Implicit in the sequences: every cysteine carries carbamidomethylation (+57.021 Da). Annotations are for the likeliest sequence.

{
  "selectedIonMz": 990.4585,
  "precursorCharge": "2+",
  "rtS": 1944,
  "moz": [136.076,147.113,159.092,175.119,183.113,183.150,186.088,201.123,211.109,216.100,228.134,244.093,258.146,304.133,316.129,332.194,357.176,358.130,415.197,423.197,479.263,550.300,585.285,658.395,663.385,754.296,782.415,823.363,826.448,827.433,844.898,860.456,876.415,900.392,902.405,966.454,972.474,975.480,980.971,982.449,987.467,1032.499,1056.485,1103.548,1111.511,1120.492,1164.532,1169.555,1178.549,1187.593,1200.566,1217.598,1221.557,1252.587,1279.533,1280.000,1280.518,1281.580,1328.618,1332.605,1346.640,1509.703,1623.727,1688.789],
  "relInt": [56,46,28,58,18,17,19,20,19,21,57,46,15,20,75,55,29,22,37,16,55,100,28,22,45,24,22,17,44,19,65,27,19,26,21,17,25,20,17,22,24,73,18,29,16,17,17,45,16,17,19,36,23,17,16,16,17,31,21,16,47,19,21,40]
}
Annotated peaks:
* 147.113 = y1
* 332.194 = y3
* 479.263 = y4
* 550.300 = y5
* 663.385 = y6
* 826.448 = y7
* 1103.548 = y9
* 1217.598 = y10
* 1346.640 = y11
* 1509.703 = y12
* 228.134 = b2
* 357.176 = b3
* 258.146 = y2-NH3
* 1200.566 = y10-NH3
* 1328.618 = y11-H2O
* 211.109 = b2-NH3
* 136.076 = imm. Y
Assignment: INENYENNYYIAFGQK
Confidence: 99%
Modified residues: none
Elemental formula: C90H126N22O29
Monoisotopic mass: 1978.9061 Da
Explained intensity: 36%
Cleavages seen: 12 of 15
Observed mass: 1978.902 Da
Residues whose order the peaks leave open: I1-N2, N8-Y9, G14-Q15

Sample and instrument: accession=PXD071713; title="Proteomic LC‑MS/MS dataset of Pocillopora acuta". Organism: Pocillopora acuta. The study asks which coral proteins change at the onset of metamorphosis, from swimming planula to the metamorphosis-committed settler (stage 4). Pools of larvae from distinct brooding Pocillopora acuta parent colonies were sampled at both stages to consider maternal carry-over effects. Sample conditions: material: whole larvae (pool of 10); time: stage 4 settler. The peptides result from digestion with trypsin. Measured on Q Exactive HF (HCD).